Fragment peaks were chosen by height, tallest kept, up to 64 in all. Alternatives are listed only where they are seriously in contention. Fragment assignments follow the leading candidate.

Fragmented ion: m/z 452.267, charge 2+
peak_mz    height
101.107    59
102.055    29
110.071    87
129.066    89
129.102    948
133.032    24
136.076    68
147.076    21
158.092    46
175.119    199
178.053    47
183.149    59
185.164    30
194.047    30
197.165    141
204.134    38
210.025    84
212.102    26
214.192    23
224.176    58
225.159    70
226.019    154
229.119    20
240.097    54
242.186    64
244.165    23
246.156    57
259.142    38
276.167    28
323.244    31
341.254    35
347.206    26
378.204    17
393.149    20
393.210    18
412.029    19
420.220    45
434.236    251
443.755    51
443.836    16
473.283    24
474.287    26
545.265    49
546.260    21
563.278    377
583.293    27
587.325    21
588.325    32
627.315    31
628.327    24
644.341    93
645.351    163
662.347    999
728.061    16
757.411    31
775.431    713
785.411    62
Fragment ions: {"a1": 101.107, "E immonium": 102.055, "y1-NH3": 158.092, "y1": 175.119, "a2": 214.192, "b2-H2O": 224.176, "b2-NH3": 225.159, "int(VE)": 229.119, "b2": 242.186, "y2-NH3": 259.142, "y2": 276.167, "b3-H2O": 323.244, "b3": 341.254, "y3": 347.206, "y4": 434.236, "parent-NH3++": 443.755, "y5-H2O": 545.265, "y5": 563.278, "y6-H2O": 644.341, "y6": 662.347, "y7": 775.431}
Peptide candidates:
1. KLVESATR - 99%
Modifications: none | Molecular formula: C38H70N12O13 | Monoisotopic mass: 902.5185 Da | Explained intensity: 56% | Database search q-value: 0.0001 | Neutral mass: 902.519 Da

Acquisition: Digestion of the proteins employed trypsin. The spectra come from Q Exactive, and fragmentation was by HCD.